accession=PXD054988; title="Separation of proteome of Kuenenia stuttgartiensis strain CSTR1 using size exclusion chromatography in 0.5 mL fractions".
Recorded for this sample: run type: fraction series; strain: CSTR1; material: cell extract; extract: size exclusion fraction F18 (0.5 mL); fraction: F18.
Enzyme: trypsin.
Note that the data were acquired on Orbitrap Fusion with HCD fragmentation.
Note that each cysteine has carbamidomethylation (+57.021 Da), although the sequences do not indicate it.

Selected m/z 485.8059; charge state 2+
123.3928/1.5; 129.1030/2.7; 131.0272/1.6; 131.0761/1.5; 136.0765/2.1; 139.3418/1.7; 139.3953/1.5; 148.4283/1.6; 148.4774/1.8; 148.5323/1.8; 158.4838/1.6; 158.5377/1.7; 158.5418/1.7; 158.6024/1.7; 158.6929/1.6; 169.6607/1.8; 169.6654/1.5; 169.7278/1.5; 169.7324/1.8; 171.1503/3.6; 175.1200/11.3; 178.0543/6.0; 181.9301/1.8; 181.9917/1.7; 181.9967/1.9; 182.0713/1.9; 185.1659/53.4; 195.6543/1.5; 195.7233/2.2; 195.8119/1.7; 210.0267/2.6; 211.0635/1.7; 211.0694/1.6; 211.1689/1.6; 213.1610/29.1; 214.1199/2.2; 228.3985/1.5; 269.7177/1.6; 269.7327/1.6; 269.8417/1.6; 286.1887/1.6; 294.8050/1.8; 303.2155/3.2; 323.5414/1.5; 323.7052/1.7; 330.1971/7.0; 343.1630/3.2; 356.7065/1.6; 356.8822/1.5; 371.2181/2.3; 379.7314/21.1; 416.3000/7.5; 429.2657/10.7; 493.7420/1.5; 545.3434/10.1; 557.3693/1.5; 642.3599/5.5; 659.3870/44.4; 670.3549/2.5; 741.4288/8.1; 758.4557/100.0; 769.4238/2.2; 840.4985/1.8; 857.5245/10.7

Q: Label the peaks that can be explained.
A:
y6+	758.4557
a2+	185.1659
y5+	659.3870
b2+	213.1610
y6++	379.7314
y1+	175.1200
y7++	429.2657
y7+	857.5245
y4+	545.3434
y6-NH3+	741.4288
y3+	416.3000
y5++	330.1971
y5-NH3+	642.3599
y2+	303.2155
int. VNE	343.1630
y6-NH3++	371.2181
int. VN	214.1199
y7-NH3+	840.4985
y2-NH3+	286.1887

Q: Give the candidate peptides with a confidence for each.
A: LVVNEIKR - 0.99